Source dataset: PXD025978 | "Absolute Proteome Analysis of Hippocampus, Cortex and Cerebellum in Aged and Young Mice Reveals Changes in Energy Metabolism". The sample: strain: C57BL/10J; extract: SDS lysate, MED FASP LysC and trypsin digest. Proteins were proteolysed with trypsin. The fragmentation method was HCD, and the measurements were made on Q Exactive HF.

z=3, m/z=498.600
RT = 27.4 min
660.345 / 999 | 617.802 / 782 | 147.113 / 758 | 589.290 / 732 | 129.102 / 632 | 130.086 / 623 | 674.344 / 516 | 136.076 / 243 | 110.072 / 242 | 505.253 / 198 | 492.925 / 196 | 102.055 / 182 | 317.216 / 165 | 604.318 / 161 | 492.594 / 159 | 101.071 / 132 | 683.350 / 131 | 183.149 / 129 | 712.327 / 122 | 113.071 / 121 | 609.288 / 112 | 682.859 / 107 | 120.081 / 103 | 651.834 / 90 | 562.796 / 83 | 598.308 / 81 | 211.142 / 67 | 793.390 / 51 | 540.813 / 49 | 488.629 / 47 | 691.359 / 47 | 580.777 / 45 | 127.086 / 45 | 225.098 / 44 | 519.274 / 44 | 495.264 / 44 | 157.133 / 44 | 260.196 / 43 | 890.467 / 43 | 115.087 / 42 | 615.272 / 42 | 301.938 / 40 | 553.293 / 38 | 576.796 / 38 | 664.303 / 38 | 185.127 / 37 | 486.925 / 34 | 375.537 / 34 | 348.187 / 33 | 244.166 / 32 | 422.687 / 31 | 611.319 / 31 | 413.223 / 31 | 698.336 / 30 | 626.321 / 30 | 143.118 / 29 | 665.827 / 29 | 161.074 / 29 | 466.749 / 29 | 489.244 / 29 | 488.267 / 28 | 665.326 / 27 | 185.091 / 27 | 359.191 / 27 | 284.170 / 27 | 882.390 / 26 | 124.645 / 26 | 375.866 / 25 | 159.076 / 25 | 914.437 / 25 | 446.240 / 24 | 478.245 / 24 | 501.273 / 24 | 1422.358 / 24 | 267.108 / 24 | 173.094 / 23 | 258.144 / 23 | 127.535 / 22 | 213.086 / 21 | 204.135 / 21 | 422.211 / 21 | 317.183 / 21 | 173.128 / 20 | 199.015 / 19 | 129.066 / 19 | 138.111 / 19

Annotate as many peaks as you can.
147.113 [y1 +K] | 260.196 [y2 +L] | 317.216 [y3 +G] | 519.274 [y5 +SD] | 890.467 [y8 +SQR] | 495.264 [y9++ +V] | 505.253 [b5] | 604.318 [b6 +V] | 691.359 [b7 +S] | 488.267 [b9++ +QR] | 589.290 [b11++ +SD] | 617.802 [b12++ +G] | 674.344 [b13++ +L] | 129.102 [y1-H2O] | 130.086 [y1-NH3] | 501.273 [y5-H2O] | 660.345 [y13-H2O++] | 580.777 [b11-NH3++] | 609.288 [b12-NH3++] | 665.326 [b13-H2O++] | 665.827 [b13-NH3++] | 492.594 [parent-H2O+++] | 492.925 [parent-NH3+++] | 101.071 [immonium Q] | 120.081 [immonium F]

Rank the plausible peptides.
RSGFGVSQRSDGLK, probability 0.99

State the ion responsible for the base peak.
The peak at m/z 660.345 belongs to y13-H2O++, i.e. the last 13 residues (SGFGVSQRSDGLK), charge 2+ after loss of water.

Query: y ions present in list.
y1, y2, y3, y5, y8 and y9.